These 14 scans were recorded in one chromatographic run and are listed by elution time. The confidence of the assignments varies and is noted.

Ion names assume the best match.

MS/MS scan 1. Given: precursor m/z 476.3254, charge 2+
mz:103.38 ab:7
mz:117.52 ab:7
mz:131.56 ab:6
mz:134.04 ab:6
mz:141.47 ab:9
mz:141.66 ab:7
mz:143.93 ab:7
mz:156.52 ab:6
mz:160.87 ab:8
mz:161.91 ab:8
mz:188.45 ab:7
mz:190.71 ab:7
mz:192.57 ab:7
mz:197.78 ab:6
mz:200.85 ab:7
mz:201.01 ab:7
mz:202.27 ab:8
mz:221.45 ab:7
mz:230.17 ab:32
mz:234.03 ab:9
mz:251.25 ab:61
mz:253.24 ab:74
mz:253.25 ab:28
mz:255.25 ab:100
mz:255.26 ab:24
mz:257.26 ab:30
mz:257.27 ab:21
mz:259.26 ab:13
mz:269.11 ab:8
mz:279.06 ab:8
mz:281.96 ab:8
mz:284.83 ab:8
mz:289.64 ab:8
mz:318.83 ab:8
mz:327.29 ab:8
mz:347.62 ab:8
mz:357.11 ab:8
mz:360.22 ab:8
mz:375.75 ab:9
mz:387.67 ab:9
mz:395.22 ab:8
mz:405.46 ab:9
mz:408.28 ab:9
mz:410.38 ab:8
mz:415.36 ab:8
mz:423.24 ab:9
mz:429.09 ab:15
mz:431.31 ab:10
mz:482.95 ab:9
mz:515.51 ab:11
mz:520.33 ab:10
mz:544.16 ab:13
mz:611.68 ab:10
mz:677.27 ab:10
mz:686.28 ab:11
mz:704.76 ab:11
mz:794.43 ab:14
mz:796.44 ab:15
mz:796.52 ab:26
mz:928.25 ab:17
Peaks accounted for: none
Hits: unidentified

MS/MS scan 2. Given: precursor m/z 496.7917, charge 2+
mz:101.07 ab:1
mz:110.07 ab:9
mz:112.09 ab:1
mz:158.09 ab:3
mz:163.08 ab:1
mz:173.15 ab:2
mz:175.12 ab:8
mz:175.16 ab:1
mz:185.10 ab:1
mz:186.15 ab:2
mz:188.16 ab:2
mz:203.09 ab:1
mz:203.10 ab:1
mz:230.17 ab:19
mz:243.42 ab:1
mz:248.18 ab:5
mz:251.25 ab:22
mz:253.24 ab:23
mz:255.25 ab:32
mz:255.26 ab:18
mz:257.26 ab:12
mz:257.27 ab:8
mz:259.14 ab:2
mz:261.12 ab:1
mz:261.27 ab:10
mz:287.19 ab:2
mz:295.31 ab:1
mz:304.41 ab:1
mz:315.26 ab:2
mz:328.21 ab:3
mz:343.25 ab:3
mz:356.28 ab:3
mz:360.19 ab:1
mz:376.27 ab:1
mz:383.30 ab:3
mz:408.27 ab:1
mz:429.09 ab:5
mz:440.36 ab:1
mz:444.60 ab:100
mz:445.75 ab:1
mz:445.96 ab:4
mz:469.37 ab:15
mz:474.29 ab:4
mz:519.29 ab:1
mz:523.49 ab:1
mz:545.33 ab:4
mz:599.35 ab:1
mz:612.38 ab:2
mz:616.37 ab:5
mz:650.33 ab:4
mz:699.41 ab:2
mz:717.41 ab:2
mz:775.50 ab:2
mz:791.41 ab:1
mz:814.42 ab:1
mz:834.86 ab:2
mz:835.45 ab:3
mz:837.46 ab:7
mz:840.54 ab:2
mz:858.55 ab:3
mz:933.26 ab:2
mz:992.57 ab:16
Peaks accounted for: y1 +R (175.12), y5 (519.29), y6 +M (650.33), b1 +[TMT6plex]-L (343.25), b2 +M (474.29), b3 +A (545.33), b4 +A (616.37), b5 +T (717.41), y1-17 (158.09), y2-17 (259.14), y3-17 (360.19), b5-18 (699.41), a1 (315.26), precursor (992.57), imm(R-17) (112.09), tag ion (230.17)
Hits: {"[TMT6plex]-LMAATTR": "85%"}
Theoretical neutral mass: 991.5687 Da

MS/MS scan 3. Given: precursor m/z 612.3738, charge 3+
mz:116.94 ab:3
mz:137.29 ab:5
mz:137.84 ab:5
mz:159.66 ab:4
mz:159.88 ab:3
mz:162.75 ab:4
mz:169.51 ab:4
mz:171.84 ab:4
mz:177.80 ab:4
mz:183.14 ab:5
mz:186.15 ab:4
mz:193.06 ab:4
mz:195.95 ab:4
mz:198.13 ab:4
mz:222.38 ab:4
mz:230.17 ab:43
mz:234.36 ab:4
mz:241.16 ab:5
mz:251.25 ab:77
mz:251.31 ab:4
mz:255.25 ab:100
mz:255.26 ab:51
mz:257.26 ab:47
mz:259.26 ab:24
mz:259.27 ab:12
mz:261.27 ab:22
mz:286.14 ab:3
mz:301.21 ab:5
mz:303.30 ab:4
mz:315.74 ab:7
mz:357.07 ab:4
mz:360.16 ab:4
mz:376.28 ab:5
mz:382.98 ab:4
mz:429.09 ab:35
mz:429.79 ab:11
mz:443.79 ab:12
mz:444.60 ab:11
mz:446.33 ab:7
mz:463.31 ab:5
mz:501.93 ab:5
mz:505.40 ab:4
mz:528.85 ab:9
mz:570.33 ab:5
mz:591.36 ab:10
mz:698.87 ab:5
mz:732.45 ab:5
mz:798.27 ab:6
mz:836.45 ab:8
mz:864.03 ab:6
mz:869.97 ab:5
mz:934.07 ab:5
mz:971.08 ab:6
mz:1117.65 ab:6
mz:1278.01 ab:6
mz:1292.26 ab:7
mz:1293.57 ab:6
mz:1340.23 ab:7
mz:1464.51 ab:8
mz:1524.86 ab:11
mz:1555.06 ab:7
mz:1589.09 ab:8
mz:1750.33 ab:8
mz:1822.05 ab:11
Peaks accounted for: y1 +K[TMT6plex] (376.28), y2 +S (463.31), y4 +GA (591.36), y7 +GGM (836.45), b1 +[TMT6plex]-A (301.21), b4^2 +K[TMT6plex]VE (443.79), b6^2 +IG (528.85), tag ion (230.17)
Hits: {"[TMT6plex]-AK[TMT6plex]VEIGGMGASK[TMT6plex]": "90%"}
Theoretical neutral mass: 1834.0955 Da

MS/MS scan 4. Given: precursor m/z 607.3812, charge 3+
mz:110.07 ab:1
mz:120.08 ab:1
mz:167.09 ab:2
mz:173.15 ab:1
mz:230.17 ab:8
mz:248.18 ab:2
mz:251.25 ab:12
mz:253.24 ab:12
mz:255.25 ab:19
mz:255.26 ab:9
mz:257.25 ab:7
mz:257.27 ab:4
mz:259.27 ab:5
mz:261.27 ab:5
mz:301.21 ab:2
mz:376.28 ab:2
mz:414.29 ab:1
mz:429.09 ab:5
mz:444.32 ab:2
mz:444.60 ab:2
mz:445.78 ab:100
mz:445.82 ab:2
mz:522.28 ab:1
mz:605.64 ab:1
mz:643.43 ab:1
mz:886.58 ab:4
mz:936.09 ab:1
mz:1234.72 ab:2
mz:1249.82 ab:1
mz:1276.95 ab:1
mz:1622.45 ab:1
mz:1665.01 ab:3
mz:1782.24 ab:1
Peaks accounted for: y1 +K[TMT6plex] (376.28), y4 +GPL (643.43), b1 +[TMT6plex]-A (301.21), b2 +I (414.29), b4 +K[TMT6plex]D (886.58), b7 +YQG (1234.72), tag ion (230.17)
Hits: {"[TMT6plex]-AIK[TMT6plex]DYQGPLK[TMT6plex]": "90%"}
Theoretical neutral mass: 1819.1176 Da

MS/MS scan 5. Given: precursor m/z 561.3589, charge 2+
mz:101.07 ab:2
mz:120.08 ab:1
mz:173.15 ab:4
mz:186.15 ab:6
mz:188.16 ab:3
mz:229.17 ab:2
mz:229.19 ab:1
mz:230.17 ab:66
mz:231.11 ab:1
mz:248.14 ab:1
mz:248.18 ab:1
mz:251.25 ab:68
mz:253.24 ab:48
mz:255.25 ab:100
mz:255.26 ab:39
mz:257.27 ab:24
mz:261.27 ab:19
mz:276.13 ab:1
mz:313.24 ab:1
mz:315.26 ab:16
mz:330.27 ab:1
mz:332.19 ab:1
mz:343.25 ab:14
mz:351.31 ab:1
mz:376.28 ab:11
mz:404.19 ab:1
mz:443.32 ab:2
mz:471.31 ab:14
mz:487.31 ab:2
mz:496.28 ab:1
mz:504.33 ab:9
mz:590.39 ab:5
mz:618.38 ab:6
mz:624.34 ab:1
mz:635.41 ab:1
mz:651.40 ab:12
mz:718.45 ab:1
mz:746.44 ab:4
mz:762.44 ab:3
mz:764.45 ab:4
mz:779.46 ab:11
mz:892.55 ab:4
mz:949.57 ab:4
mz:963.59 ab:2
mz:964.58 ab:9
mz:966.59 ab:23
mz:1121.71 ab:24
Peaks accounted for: none
Hits: unassigned

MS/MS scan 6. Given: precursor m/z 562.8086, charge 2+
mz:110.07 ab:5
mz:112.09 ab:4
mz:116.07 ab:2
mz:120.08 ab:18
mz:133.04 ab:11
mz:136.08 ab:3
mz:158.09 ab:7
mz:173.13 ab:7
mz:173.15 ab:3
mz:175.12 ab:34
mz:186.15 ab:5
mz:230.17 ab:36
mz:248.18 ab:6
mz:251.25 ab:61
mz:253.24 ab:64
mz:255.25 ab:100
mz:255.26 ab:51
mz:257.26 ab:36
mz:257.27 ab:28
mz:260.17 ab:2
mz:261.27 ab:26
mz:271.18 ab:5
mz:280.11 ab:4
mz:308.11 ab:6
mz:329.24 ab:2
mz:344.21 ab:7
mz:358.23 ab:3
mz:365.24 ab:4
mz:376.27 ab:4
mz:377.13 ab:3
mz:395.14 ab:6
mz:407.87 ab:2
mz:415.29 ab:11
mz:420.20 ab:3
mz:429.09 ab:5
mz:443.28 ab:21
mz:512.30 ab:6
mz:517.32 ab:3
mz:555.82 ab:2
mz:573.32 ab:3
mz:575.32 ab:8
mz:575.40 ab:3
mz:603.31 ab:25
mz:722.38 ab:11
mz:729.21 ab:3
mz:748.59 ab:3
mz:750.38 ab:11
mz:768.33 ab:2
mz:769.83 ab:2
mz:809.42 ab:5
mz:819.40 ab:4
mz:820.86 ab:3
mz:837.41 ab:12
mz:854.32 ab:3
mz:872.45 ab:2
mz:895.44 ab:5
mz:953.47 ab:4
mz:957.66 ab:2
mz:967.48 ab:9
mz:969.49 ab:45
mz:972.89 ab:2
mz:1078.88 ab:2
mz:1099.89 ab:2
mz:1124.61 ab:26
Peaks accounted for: y1 +R (175.12), b2 +[TMT6plex]-GG (344.21), b3 +V (443.28), b4 +C[Carbamidomethyl] (603.31), b5 +F (750.38), b6 +S (837.41), y1-17 (158.09), y2-17 (271.18), b6-18 (819.40), a3 (415.29), a4 (575.32), a5 (722.38), a6 (809.42), precursor (1124.61), imm(R-17) (112.09), imm(F) (120.08), imm(C(cam)) (133.04), tag ion (230.17)
Hits: {"[TMT6plex]-GGVC[Carbamidomethyl]FSLR": "85%"}
Theoretical neutral mass: 1123.6011 Da

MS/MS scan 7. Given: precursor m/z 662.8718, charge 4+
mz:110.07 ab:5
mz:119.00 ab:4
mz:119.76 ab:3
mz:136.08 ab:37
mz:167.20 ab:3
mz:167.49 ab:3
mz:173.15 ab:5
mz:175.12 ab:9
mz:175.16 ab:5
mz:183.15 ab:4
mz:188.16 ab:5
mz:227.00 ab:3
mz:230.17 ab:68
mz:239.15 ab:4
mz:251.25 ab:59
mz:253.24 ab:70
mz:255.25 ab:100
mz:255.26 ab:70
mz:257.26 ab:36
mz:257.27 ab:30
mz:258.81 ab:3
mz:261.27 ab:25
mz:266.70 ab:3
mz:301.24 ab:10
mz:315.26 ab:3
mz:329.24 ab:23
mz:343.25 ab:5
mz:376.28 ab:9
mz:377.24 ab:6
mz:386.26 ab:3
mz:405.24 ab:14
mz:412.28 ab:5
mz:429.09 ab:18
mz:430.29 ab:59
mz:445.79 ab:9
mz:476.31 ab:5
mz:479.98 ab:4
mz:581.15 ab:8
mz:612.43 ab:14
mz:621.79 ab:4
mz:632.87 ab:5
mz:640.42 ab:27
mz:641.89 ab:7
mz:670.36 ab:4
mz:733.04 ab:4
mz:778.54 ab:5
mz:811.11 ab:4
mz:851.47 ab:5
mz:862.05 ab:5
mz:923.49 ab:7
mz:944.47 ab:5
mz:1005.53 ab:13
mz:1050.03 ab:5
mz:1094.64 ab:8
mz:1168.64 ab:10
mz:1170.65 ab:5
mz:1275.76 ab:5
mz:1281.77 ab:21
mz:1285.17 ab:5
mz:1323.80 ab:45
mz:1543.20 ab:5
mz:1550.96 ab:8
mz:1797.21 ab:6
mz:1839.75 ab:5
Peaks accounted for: y1 +R (175.12), y4^2 +YNK[TMT6plex] (405.24), y6 +K[TMT6plex]D (1281.77), y10^2 (851.47), y12^2 +SG (923.49), y13^3 +Y (670.36), b1 +[TMT6plex]-V (329.24), b2 +T (430.29), b4 +PL (640.42), y6-17^2 (632.87), b2-18 (412.28), a1 (301.24), a4 (612.43), imm(Y) (136.08), tag ion (230.17)
Hits: {"[TMT6plex]-VTPLYSGGTFDK[TMT6plex]DYNK[TMT6plex]R": "95%"}
Theoretical neutral mass: 2647.4578 Da

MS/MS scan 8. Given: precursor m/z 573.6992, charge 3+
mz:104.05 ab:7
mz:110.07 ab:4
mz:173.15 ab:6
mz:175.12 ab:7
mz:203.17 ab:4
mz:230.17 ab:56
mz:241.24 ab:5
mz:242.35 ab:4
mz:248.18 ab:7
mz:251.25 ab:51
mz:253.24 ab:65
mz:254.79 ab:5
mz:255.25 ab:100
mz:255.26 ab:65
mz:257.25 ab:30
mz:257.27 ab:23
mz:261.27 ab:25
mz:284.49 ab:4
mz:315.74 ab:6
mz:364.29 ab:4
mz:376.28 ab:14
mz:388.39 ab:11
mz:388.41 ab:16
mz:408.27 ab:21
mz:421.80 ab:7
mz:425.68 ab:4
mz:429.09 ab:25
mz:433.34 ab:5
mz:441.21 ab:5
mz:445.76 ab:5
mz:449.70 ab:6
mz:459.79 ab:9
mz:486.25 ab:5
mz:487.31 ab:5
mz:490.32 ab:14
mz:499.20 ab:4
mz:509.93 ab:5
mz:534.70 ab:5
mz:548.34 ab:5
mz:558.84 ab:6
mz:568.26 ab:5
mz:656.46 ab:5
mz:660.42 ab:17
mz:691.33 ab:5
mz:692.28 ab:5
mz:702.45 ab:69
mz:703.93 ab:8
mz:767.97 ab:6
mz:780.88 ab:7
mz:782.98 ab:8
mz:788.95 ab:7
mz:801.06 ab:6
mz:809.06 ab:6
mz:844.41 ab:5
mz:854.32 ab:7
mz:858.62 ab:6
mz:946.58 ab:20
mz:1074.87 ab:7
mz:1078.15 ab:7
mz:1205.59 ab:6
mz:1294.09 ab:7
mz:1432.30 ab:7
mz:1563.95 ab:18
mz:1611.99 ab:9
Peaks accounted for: y1 +K[TMT6plex] (376.28), y2 +N (490.32), y4 +GL (660.42), b2 +[TMT6plex]-K[TMT6plex]D (702.45), b3^2 +L (408.27), b4 +M (946.58), b6^2 +IG (558.84), imm(M) (104.05), tag ion (230.17)
Hits: {"[TMT6plex]-K[TMT6plex]DLMIGLNK[TMT6plex]": "95%"}
Theoretical neutral mass: 1718.0733 Da

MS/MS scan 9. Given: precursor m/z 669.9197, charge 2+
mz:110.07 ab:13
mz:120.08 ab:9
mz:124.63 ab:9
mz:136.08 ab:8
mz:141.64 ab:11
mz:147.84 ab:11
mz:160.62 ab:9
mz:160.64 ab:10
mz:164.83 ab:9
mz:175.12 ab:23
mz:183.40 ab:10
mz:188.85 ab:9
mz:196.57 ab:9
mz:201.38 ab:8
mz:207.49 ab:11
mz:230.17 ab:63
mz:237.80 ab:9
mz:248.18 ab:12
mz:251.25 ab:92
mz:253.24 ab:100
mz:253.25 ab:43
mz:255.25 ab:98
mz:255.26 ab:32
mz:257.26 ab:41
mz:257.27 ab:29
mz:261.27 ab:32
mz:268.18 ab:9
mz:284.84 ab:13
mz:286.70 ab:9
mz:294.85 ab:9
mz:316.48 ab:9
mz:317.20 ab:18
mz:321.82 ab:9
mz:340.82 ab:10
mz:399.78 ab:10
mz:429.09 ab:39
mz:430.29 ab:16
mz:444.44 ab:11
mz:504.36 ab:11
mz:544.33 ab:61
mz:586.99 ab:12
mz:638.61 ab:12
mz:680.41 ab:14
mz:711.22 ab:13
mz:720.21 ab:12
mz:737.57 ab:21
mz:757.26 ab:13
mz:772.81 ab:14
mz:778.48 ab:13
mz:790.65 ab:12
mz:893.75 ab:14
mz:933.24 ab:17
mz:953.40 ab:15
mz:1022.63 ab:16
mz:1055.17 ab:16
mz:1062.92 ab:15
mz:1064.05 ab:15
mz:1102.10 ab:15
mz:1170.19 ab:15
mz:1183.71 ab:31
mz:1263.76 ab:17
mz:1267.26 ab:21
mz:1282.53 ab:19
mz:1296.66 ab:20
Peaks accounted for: y1 +R (175.12), y9 (1022.63), b1 +[TMT6plex]-S (317.20), b2 +L (430.29), b3 +N (544.33), y7-17 (778.48), tag ion (230.17)
Hits: {"[TMT6plex]-SLNPPLTIVR": "35%"}

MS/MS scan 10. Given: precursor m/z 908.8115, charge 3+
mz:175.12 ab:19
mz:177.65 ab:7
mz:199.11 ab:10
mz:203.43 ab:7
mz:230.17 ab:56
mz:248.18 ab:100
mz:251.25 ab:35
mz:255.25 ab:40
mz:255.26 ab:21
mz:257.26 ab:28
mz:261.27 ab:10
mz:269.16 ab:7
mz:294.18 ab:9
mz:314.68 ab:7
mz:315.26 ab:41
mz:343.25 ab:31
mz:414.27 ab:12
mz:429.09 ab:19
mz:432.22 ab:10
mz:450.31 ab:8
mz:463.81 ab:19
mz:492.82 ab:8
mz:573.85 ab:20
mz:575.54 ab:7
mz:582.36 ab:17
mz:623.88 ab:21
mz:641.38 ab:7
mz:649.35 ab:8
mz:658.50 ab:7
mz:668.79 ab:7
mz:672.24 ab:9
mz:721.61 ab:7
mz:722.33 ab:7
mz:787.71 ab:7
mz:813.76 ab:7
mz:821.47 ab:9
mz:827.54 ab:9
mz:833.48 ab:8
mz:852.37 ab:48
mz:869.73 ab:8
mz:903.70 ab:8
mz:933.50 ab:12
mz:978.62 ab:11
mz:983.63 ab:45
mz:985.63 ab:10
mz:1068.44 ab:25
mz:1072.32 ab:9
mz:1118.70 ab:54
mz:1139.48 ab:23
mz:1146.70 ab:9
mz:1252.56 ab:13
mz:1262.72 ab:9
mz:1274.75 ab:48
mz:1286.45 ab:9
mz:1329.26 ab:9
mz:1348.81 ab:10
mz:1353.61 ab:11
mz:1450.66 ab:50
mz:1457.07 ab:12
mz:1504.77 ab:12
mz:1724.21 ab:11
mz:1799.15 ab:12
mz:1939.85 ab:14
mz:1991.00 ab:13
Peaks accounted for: none
Hits: no peptide assigned

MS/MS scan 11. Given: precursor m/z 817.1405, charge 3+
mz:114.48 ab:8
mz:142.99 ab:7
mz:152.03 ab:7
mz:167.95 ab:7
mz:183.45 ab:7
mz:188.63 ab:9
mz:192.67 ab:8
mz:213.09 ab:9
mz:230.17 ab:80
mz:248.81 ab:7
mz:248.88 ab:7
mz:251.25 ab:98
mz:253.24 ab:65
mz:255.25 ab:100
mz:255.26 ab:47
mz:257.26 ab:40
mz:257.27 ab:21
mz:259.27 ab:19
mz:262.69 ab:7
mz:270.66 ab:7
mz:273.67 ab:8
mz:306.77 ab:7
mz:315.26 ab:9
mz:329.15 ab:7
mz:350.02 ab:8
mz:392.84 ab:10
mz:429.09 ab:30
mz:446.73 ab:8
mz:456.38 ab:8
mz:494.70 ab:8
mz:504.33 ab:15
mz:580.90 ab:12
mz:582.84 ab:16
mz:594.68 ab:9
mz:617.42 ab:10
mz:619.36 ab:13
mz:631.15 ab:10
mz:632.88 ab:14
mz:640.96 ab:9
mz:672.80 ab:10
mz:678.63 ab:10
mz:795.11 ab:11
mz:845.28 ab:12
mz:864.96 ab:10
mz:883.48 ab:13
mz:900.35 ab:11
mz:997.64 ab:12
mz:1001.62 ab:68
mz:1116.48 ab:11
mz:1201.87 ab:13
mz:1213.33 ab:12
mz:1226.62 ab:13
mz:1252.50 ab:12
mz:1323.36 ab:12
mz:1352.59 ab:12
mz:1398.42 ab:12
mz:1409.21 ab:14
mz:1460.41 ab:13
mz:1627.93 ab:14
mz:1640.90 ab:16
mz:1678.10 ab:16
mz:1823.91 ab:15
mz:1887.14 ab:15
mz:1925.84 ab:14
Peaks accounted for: y2 +QK[TMT6plex] (504.33), y3 +D (619.36), b4 (1001.62), b5^2 +Y (582.84), a1 (315.26), tag ion (230.17)
Hits: {"[TMT6plex]-IWK[TMT6plex]DYVAPTANLDQK[TMT6plex]": "40%"}

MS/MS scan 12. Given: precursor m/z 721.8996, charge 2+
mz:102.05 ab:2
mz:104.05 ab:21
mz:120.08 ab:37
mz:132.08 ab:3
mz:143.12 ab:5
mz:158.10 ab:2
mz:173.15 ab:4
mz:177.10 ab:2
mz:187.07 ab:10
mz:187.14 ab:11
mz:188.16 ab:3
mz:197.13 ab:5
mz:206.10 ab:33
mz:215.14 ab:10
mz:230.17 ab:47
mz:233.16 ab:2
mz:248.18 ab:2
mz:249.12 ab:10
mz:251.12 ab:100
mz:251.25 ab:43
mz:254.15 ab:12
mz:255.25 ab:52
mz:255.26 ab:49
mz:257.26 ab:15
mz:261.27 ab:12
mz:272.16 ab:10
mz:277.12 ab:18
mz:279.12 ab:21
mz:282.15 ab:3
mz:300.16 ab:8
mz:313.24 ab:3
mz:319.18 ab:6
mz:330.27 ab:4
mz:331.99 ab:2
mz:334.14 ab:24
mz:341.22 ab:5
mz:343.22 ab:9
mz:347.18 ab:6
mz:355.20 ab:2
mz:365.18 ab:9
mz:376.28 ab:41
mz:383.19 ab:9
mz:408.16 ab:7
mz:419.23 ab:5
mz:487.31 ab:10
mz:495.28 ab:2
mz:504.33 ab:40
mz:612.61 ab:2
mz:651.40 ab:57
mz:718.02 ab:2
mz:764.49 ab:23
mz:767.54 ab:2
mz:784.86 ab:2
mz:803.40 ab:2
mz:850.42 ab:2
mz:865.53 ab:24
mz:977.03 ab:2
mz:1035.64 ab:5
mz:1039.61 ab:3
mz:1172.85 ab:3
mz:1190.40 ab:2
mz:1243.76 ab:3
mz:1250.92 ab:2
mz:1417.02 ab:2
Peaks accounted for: none
Hits: not identified

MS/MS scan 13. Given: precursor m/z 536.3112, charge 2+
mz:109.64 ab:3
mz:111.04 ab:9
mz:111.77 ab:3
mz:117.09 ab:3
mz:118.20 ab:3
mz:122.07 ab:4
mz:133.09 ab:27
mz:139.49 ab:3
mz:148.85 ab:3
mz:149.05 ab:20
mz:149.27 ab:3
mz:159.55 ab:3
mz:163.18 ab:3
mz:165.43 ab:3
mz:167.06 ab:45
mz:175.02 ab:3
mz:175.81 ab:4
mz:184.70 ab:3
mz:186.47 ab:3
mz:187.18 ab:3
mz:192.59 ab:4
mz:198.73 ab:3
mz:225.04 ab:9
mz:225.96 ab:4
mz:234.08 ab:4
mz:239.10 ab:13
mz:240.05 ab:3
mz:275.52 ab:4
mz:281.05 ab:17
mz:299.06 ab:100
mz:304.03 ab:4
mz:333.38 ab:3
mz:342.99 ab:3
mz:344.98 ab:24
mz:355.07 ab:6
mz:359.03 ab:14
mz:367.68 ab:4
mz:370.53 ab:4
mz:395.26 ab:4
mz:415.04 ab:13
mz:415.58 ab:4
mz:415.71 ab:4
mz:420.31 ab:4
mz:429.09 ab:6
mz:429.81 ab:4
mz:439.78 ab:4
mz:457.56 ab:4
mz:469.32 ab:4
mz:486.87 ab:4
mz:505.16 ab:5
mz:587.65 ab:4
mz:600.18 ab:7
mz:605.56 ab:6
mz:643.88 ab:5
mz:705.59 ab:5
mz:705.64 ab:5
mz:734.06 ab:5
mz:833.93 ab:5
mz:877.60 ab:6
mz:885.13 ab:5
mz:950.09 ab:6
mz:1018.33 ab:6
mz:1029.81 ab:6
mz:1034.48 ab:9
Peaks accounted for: none
Hits: no confident match

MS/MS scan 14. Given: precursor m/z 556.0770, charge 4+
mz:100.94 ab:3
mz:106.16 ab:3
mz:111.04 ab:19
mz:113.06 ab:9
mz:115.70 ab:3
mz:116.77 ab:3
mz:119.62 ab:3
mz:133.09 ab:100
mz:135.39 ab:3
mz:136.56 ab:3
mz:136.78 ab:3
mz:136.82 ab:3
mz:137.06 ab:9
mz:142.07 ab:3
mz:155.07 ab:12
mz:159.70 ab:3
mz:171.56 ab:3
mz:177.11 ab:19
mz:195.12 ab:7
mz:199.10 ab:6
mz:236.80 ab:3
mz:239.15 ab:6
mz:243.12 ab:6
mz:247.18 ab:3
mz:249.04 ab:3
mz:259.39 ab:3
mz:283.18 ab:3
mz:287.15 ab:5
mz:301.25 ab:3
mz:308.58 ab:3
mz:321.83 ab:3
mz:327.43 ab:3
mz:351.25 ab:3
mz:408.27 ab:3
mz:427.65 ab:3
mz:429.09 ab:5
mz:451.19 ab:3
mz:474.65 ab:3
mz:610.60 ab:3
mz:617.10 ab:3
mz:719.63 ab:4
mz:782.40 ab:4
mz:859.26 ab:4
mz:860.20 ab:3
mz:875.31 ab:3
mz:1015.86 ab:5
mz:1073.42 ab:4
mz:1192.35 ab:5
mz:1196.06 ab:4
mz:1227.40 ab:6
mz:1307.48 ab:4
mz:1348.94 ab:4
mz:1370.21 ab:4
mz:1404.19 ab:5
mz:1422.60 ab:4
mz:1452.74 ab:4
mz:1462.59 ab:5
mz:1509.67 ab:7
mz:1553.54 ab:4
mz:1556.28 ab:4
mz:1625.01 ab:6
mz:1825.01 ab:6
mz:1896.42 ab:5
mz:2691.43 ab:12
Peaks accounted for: none
Hits: unidentified

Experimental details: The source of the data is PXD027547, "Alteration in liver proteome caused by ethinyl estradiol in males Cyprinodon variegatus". The sample under study is from Cyprinodon variegatus. Sample details: run type: fraction series; material: liver; sex: male; TMT mix: 5 ethinyl estradiol 100 ng/L pools and 5 solvent control (DMSO) pools; time: 7 days exposure. Protease used: trypsin. The instrument used was LTQ Orbitrap Elite.